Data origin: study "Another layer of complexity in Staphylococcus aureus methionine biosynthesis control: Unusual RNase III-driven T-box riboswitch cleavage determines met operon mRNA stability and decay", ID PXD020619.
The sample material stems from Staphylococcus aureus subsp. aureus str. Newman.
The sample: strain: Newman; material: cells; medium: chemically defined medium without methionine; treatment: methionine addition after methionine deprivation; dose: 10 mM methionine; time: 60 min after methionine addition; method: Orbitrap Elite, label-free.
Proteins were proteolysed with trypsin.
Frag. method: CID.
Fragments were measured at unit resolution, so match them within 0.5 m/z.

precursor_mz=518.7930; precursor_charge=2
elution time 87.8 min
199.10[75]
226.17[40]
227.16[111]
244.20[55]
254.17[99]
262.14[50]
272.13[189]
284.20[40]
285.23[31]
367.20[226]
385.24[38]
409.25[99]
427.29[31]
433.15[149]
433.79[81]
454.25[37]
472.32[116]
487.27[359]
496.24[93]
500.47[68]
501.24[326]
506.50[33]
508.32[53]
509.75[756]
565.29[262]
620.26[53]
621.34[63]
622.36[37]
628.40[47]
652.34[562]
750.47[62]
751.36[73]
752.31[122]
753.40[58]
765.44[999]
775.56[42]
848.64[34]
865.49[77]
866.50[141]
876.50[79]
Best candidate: [+57.0215]-LTLSGVFSR, probability 80%
Neutral mass: 1035.571 Da
Matched peaks:
262.14,y2 +SR
409.25,y3 +F
508.32,y4 +V
565.29,y5 +G
652.34,y6 +S
765.44,y7 +L
866.50,y8 +T
433.79,y8++
272.13,b2 +[+57.0215]-LT
385.24,b3 +L
472.32,b4 +S
628.40,b6 +GV
775.56,b7 +F
254.17,b2-H2O
367.20,b3-H2O
454.25,b4-H2O
509.75,precursor-H2O++